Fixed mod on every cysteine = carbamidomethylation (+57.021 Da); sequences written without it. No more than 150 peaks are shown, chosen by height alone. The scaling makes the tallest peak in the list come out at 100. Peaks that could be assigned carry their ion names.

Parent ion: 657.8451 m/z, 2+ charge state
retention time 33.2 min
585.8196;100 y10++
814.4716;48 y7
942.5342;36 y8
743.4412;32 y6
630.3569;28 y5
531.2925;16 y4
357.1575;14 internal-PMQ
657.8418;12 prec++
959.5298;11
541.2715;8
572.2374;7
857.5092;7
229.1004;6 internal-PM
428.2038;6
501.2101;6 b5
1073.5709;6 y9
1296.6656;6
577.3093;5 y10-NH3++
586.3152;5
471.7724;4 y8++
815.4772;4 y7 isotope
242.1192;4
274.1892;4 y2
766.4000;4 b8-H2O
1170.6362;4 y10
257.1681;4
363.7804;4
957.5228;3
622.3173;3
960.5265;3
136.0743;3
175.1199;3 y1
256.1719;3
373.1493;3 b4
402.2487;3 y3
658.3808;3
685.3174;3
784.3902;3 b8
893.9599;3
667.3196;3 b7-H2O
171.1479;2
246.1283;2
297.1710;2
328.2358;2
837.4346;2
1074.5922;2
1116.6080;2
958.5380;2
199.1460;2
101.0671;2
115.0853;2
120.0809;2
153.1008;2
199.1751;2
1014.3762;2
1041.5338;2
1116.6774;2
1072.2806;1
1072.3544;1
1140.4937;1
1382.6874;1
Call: GSPMQAIVEQVR
Estimated probability: 99%
Could also be: -
PTMs: none | Monoisotopic mass: 1313.6762 Da | Error: -0.4 ppm | Matched intensity: 73% | Bonds covered: 10 of 11 | Stretches of unproven order: G1-S2

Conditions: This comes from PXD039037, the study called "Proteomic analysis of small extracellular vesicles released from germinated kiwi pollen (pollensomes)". The biological source of the sample is Actinidia chinensis. Experimental condition: material: extracellular vesicles from pollen; treatment: germinated pollen; medium: germination medium (10% sucrose, boric acid, calcium nitrate). The proteins underwent trypsin digestion. The instrument was TripleTOF 6600.